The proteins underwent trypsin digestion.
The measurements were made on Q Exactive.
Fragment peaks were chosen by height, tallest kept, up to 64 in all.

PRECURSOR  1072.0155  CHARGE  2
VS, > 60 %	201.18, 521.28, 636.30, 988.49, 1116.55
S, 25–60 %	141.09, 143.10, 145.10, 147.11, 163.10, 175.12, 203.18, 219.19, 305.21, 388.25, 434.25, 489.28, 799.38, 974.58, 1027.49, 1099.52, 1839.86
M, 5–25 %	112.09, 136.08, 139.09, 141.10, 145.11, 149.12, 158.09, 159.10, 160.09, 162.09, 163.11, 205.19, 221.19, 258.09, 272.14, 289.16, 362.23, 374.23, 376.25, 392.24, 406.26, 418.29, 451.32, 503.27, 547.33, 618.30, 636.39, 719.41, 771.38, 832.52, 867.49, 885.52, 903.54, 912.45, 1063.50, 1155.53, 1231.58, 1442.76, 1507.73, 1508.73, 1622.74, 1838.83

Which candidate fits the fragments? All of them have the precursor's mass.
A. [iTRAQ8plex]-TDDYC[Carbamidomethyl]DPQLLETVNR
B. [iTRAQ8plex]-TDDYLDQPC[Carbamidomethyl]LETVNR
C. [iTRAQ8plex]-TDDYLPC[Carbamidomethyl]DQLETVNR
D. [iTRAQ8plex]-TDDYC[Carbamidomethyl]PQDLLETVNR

B = [iTRAQ8plex]-TDDYLDQPC[Carbamidomethyl]LETVNR. b and y ions that find a matching peak: 9 for A, 15 for B, 11 for C and 9 for D.

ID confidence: 0.99
Fragment annotation:
mz,ion
175.12,y1
289.16,y2
489.28,y4
988.49,y8
1116.55,y9
1231.58,y10
1507.73,y12
1622.74,y13
406.26,b1
521.28,b2
636.30,b3
799.38,b4
912.45,b5
1027.49,b6
1155.53,b7
158.09,y1-NH3
272.14,y2-NH3
1099.52,y9-NH3
503.27,b2-H2O
618.30,b3-H2O
771.38,a4
1063.50,parent-NH3++
258.09,internal PC[Carbamidomethyl]
112.09,imm R-NH3
136.08,imm Y
305.21,intact tag
1508.73,y12 iso1